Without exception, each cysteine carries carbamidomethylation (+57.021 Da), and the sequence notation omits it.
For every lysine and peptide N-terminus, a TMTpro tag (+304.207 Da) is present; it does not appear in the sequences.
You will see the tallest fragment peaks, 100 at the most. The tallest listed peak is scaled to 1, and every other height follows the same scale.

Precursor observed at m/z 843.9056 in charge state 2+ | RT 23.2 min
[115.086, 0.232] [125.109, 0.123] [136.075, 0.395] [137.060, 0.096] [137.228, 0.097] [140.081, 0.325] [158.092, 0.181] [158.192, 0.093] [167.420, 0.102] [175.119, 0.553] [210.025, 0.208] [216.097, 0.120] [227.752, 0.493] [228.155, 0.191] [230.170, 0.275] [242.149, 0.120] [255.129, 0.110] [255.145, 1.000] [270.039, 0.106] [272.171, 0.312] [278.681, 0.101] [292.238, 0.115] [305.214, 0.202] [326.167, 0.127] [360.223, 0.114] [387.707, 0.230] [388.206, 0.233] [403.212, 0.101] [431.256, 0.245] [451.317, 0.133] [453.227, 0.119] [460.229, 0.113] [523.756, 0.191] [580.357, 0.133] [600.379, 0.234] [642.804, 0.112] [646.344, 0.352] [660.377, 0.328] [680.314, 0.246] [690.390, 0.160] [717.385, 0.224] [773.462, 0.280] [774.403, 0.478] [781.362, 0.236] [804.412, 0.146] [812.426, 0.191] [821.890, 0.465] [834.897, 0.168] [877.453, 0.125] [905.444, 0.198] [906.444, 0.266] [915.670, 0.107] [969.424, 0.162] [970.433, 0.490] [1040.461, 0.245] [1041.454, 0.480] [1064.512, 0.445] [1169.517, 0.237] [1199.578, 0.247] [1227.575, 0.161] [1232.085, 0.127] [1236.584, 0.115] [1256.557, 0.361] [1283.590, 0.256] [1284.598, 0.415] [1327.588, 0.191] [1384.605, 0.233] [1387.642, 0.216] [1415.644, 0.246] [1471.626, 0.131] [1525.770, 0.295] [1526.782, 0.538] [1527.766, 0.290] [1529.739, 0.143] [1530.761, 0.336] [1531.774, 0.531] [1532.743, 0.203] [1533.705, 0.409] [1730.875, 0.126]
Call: GASQ(-nh3)AGM(ox)TGYGMPR
Probability correct: 25%
Alternative assignments: none of these (confidence 75%)
Precursor neutral mass: 1685.797 Da
Annotated peaks: 175.119: y1 +R, 272.171: y2 +P, 403.212: y3 +M, 460.229: y4 +G, 680.314: y6 +GY, 781.362: y7 +T, 906.444: b7, 1064.512: b9 +TG, 1227.575: b10 +Y, 1284.598: b11 +G, 1415.644: b12 +M, 158.092: y1-NH3, 255.145: y2-NH3, 834.897: prec-H2O²⁺, 136.075: imm. Y, 305.214: intact tag

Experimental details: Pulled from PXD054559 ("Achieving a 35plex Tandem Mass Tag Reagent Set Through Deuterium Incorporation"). The sample comes from Homo sapiens. Experimental condition: material: cells. Digested with trypsin. Fragment ions were generated by HCD.